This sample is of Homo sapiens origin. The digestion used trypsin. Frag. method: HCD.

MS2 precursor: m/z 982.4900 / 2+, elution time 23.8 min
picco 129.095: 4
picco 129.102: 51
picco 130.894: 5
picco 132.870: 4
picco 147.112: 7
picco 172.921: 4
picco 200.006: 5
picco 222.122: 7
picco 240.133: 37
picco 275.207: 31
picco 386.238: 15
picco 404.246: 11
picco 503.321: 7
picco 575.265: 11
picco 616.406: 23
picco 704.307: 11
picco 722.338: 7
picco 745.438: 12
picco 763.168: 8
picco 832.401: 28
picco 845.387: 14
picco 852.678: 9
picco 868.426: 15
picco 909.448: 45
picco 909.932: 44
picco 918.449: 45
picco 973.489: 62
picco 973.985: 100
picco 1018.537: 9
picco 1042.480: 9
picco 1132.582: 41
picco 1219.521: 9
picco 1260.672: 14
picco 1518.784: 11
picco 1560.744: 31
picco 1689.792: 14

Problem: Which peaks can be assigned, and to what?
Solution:
m/z 129.102: y1-H2O
m/z 147.112: y1
m/z 275.207: y2
m/z 386.238: y3-H2O
m/z 404.246: y3
m/z 503.321: y4
m/z 575.265: b5
m/z 616.406: y5
m/z 704.307: b6
m/z 722.338: b13-H2O++
m/z 745.438: y6
m/z 832.401: b7
m/z 845.387: b15++
m/z 909.448: b16++
m/z 909.932: y16-NH3++
m/z 918.449: y16++
m/z 973.489: precursor-H2O++
m/z 973.985: precursor-NH3++
m/z 1018.537: y9
m/z 1132.582: y10
m/z 1219.521: b11
m/z 1260.672: y11
m/z 1518.784: y13
m/z 1560.744: b14
m/z 1689.792: b15

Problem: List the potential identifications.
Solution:
* KTSEEEKNGSEELVEKK [99%]

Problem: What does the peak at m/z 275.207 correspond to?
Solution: m/z 275.207 is assigned as y2, that is, the last 2 residues (KK), charge 1+.

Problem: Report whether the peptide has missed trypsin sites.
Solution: The missed-cleavage count is 3, with no cut after K1, K7 and K16.

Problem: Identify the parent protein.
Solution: Integrin-linked kinase-associated serine/threonine phosphatase 2C (ILKAP, Q9H0C8), residues 80 to 96.